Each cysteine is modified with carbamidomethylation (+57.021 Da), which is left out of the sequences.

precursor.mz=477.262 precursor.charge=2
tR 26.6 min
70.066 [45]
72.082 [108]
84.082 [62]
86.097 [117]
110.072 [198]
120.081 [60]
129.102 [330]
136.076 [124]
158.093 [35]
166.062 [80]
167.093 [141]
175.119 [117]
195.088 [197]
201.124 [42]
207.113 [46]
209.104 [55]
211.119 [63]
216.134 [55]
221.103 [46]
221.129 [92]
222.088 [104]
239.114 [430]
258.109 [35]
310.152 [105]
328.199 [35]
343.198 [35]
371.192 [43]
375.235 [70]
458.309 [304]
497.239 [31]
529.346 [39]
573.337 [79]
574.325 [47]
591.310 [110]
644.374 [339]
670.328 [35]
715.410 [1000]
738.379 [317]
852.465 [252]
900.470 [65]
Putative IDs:
1) THAADILGR - 0.99
PTMs: none | Elemental formula: C40H68N14O13 | Theoretical neutral mass: 952.5090 Da | Measured neutral mass: 952.509 Da
Marked peaks:
70.066 [45] "unassigned"
72.082 [108] "unassigned"
84.082 [62] "unassigned"
86.097 [117] "imm(L/I)"
110.072 [198] "imm(H)"
120.081 [60] "unassigned"
129.102 [330] "unassigned"
136.076 [124] "unassigned"
158.093 [35] "y1-17"
166.062 [80] "unassigned"
167.093 [141] "unassigned"
175.119 [117] "y1"
195.088 [197] "unassigned"
201.124 [42] "unassigned"
207.113 [46] "unassigned"
209.104 [55] "HA internal"
211.119 [63] "a2"
216.134 [55] "unassigned"
221.103 [46] "b2-18"
221.129 [92] "unassigned"
222.088 [104] "unassigned"
239.114 [430] "b2"
258.109 [35] "AAD internal"
310.152 [105] "b3"
328.199 [35] "y3-17"
343.198 [35] "unassigned"
371.192 [43] "AADI internal"
375.235 [70] "unassigned"
458.309 [304] "y4"
497.239 [31] "unassigned"
529.346 [39] "unassigned"
573.337 [79] "y5"
574.325 [47] "unassigned"
591.310 [110] "unassigned"
644.374 [339] "y6"
670.328 [35] "unassigned"
715.410 [1000] "y7"
738.379 [317] "unassigned"
852.465 [252] "y8"
900.470 [65] "unassigned"

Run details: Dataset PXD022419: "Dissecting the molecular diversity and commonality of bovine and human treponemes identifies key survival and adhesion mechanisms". Experimental condition: organism: Treponema phagedenis; material: cell pellet. Enzymatic digestion was performed using trypsin. Measurements were performed with Q Exactive as the instrument.